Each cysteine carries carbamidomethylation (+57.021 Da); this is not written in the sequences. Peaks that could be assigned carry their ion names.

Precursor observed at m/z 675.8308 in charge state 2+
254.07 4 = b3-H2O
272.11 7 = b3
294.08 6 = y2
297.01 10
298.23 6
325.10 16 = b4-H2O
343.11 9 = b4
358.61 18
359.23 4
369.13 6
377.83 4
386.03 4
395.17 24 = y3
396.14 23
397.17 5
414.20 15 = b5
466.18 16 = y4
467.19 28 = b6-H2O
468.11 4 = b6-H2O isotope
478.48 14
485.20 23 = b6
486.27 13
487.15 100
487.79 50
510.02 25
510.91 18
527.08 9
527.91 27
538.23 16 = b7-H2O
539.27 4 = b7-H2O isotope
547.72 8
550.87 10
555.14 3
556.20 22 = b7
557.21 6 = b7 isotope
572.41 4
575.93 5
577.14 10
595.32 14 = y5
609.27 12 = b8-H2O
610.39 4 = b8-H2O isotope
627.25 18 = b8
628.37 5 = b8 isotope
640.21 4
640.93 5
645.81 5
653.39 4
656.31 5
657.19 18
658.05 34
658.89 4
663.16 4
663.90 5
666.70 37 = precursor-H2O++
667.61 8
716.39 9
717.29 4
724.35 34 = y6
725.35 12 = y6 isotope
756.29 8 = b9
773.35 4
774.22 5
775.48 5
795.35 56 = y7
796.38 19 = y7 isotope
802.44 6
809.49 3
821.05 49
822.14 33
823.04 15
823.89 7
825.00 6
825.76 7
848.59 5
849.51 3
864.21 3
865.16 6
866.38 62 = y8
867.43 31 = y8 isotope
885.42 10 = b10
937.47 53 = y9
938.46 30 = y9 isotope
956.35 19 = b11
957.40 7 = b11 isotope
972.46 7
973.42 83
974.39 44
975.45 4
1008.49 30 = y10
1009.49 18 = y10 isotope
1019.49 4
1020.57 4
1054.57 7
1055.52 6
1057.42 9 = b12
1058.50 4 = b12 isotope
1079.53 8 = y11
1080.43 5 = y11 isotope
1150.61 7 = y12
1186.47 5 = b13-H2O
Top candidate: EAAAAAAAEEATFK, probability 0.99
Modified residues: none; Chemical formula: C58H91N15O22; Theoretical neutral mass: 1349.6463 Da; Mass error: +0.5 ppm; Matched intensity: 47%; Bonds covered: 11 of 13; Source protein: Uncharacterized protein (CHLRE_10g428050v5, A0A2K3D9M9); Position in protein: 680-693; Taxon: Chlamydomonas reinhardtii; Residues the ladder does not order: E1-A2, F13-K14

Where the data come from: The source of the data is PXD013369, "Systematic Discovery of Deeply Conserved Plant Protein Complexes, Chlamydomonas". The sample comes from Chlamydomonas reinhardtii. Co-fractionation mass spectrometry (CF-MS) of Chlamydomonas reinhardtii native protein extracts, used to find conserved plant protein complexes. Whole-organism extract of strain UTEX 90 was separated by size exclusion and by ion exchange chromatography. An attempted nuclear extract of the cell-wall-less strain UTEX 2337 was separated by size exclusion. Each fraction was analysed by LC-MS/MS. Proteins were proteolysed with trypsin. Fragments were measured at unit resolution, so match them within 0.5 m/z.